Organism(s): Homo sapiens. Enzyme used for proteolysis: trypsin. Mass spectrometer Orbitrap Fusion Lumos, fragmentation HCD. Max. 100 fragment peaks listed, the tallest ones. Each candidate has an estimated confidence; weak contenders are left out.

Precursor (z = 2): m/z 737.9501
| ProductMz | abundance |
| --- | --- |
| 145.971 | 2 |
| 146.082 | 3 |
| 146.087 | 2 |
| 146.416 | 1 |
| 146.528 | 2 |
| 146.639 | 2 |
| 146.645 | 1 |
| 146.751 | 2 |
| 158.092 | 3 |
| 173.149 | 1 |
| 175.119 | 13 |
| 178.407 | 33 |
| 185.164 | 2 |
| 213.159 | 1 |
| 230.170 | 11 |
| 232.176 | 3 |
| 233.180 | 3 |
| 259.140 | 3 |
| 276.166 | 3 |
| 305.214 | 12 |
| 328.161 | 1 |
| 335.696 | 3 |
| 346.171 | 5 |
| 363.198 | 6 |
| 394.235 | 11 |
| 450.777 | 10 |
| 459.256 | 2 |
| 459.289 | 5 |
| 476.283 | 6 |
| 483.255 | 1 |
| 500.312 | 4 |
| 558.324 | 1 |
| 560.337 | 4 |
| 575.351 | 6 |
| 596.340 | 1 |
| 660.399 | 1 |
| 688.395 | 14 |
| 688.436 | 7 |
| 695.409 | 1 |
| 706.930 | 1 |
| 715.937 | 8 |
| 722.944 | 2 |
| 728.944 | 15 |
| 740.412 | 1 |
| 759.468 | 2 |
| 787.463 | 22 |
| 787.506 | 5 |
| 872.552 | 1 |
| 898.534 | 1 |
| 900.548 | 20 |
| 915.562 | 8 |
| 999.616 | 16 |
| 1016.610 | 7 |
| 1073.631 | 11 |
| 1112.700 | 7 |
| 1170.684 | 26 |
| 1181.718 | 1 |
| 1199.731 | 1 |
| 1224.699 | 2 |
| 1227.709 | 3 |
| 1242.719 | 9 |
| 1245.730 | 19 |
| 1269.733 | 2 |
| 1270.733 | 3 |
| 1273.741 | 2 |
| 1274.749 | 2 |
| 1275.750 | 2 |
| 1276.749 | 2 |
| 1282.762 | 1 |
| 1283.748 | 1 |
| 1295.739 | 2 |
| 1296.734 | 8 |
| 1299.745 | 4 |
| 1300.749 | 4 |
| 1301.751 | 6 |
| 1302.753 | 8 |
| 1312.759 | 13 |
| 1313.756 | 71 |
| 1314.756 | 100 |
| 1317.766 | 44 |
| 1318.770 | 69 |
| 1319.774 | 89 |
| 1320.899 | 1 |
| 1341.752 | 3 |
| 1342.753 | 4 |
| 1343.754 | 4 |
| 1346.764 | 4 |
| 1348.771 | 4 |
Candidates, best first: {"[+304.2071]-PGTQVIVLSTR": "99%"}
Mods: a TMTpro tag on the N-terminus; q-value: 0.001; Protein: Sec1 family domain-containing protein 2 (SCFD2, Q8WU76); Position in protein: 651-661; Observed mass: 1473.886 Da; Order not fixed by the main ion series: none
Peaks accounted for: y1+ (175.12); y2+ (276.17); y3+ (363.20); y4+ (476.28); y5+ (575.35); y6+ (688.44); y7+ (787.51); y8+ (915.56); y9+ (1016.61); y10+ (1073.63); b2+ (459.29); b3+ (560.34); b4+ (688.40); b5+ (787.46); b6+ (900.55); b7+ (999.62); b8+ (1112.70); b9+ (1199.73); y1-NH3+ (158.09); y2-NH3+ (259.14); y3-NH3+ (346.17); y4-NH3+ (459.26); y5-NH3+ (558.32); y8-NH3+ (898.53); b9-H2O+ (1181.72); b10-H2O+ (1282.76); b10-NH3+ (1283.75); a4+ (660.40); a5+ (759.47); a6+ (872.55); prec-H2O++ (728.94); cleaved tag (305.21)